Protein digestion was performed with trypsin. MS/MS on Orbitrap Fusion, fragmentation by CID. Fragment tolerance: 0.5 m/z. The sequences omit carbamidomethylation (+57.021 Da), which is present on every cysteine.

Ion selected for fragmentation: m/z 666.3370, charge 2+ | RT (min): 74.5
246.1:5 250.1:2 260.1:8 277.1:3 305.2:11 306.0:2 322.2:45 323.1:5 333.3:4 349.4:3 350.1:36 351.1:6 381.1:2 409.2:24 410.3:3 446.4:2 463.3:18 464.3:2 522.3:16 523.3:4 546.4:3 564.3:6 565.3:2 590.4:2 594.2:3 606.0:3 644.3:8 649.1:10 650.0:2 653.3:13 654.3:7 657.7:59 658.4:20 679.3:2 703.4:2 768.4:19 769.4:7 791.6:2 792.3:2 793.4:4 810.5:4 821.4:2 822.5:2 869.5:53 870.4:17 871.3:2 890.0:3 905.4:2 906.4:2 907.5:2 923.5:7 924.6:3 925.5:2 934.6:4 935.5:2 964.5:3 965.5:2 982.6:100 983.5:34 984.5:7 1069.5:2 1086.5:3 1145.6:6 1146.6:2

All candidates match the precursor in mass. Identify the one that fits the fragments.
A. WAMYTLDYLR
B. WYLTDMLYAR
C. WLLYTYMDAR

B fits best. Matching b and y ions: 3 for A, 15 for B and 3 for C.

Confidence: confident
Peak labels: 246.1 (y2); 409.2 (y3); 522.3 (y4); 653.3 (y5); 768.4 (y6); 869.5 (y7); 982.6 (y8); 1145.6 (y9); 350.1 (b2); 463.3 (b3); 564.3 (b4); 679.3 (b5); 923.5 (b7); 1086.5 (b8); 964.5 (y8-H2O); 546.4 (b4-H2O); 792.3 (b6-H2O); 905.4 (b7-H2O); 322.2 (a2); 657.7 (p-H2O++); 351.1 (b2 isotope); 410.3 (y3 isotope); 464.3 (b3 isotope); 523.3 (y4 isotope); 565.3 (b4 isotope); 654.3 (y5 isotope); 769.4 (y6 isotope); 870.4 (y7 isotope); 924.6 (b7 isotope); 983.5 (y8 isotope); 1146.6 (y9 isotope)